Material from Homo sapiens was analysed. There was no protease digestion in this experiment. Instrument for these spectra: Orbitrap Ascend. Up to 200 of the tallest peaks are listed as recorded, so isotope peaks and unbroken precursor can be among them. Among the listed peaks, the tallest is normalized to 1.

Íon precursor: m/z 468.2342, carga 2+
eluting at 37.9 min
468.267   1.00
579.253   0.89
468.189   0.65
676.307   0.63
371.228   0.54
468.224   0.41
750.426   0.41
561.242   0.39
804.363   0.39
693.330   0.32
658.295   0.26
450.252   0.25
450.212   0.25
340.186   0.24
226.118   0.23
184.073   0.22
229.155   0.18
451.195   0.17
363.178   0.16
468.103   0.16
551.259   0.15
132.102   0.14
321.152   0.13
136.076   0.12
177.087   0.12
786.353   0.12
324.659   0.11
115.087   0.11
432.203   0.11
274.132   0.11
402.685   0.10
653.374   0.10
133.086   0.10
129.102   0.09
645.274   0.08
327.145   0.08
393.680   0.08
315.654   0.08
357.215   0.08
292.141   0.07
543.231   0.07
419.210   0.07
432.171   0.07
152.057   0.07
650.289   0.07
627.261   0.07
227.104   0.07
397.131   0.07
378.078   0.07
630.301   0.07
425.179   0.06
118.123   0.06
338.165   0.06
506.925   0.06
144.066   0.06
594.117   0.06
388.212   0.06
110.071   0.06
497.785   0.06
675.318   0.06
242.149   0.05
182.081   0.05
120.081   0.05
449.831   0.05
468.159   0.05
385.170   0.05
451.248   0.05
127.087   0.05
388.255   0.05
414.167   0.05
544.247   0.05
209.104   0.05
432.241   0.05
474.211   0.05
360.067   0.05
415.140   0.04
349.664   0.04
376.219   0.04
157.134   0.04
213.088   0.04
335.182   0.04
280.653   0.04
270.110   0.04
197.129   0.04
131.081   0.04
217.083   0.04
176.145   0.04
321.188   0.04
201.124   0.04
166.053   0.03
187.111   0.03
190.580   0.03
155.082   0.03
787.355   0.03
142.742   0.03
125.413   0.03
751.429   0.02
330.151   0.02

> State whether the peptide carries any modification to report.
No modifications to list.

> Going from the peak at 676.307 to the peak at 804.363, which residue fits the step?
The gap comes to 128.056. The residue that fits is glutamine (Q), residue mass 128.059.

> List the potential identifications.
  GPHASEPQL 99%

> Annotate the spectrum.
132.102 -> y(1); 357.215 -> y(3); 155.082 -> b(2); 292.141 -> b(3); 363.178 -> b(4); 450.212 -> b(5); 579.253 -> b(6); 676.307 -> b(7); 804.363 -> b(8); 402.685 -> b(8)²⁺; 242.149 -> y(2)-H2O; 340.186 -> y(3)-NH3; 274.132 -> b(3)-H2O; 432.203 -> b(5)-H2O; 561.242 -> b(6)-H2O; 658.295 -> b(7)-H2O; 786.353 -> b(8)-H2O; 393.680 -> b(8)-H2O²⁺; 127.087 -> a(2); 335.182 -> a(4); 551.259 -> a(6); 209.104 -> int HA; 217.083 -> int SE; 226.118 -> int PQ; 227.104 -> int EP; 385.170 -> int ASEP; 425.179 -> int HASE; 110.071 -> imm. H; 787.355 -> b(8)-H2O iso1

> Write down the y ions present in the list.
y1 and y3.

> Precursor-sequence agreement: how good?
With a calculated m/z of 468.2327, the error comes to +3.2 ppm.

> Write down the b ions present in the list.
b2, b3, b4, b5, b6, b7 and b8.